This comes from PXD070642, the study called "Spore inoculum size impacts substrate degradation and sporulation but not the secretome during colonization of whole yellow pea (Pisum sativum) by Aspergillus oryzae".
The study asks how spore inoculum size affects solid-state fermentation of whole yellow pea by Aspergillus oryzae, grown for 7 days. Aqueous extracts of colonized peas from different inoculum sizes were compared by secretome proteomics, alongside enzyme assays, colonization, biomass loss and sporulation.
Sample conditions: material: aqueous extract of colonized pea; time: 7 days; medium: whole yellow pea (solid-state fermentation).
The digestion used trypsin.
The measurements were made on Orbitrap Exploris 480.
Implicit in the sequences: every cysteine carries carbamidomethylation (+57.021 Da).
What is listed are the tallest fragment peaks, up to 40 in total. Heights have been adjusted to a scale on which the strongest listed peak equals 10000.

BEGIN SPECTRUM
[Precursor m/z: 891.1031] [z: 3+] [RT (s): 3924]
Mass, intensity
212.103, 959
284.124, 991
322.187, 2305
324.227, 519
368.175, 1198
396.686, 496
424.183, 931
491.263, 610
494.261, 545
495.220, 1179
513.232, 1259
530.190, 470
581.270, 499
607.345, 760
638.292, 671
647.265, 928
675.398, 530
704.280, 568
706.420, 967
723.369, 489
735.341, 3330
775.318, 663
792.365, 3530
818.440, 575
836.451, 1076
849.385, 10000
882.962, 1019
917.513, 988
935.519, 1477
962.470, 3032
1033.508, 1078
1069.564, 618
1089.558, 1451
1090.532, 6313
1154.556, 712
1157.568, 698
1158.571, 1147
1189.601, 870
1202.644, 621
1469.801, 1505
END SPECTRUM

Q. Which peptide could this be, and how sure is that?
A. ASAPDAPLLVSGDSSNVGALGGPGGSDFR (prob. 99%)

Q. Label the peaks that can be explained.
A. 212.103 b3-H2O, 284.124 int. APD, 322.187 y2, 324.227 int. PLL, 368.175 y7++, 396.686 y8++, 424.183 b5-H2O, 494.261 int. PDAPL, 495.220 b6-H2O, 513.232 b6, 581.270 y5, 607.345 int. PDAPLL, 638.292 y6, 723.369 b8, 735.341 y7, 792.365 y8, 818.440 b9-H2O, 836.451 b9, 849.385 y9, 917.513 b10-H2O, 935.519 b10, 962.470 y10, 1033.508 y11, 1090.532 y12, 1189.601 y13

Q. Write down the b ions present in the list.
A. b6, b8, b9 and b10.

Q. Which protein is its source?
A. DNA, SC005 (AO090005000064, Q2UTD2, Aspergillus oryzae), residues 256 to 284.

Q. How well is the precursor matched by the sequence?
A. Error -0.4 ppm vs. calculated m/z 891.1035.